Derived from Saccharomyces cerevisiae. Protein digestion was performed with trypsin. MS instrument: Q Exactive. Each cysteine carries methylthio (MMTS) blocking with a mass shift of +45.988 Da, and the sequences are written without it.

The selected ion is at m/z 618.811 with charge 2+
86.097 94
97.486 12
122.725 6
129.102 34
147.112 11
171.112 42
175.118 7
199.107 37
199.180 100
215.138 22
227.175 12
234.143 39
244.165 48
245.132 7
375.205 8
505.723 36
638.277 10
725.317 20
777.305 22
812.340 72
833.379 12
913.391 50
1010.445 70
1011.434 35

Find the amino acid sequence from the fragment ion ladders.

A neutral mass of 1235.607 Da follows from the precursor at m/z 618.811 with charge 2+.

Start at 19.018 (water plus a proton) and follow the y series from the C-terminus:
y1 147.112: +128.094 = K
y2 234.143: +87.031 = S
y(n) 638.277: +404.134 = a gap that this step does not resolve
y(n) 725.317: +87.040 = S
y(n) 812.340: +87.023 = S
y(n) 913.391: +101.051 = T
y(n) 1010.445: +97.054 = P
Last y ion to MH+: 226.17 = tentatively L/I + L/I

What the steps support is (226.17 Da)PTSS(404.134 Da)SK; they leave the rest open.

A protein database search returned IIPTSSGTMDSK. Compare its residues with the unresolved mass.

II accounts for the 226.17 gap (calc. 226.168).
GTMD accounts for the 404.134 gap (calc. 404.137).
The whole peptide comes to 1235.607 Da, against 1235.607 measured.

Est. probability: 99%
Annotated peaks:
* 147.112 = y1
* 234.143 = y2
* 638.277 = y6
* 725.317 = y7
* 812.340 = y8
* 913.391 = y9
* 1010.445 = y10
* 505.723 = y10^2
* 227.175 = b2
* 129.102 = y1-H2O
* 199.180 = a2
* 171.112 = int(PT-CO)
* 199.107 = int(PT)
* 86.097 = imm(L/I)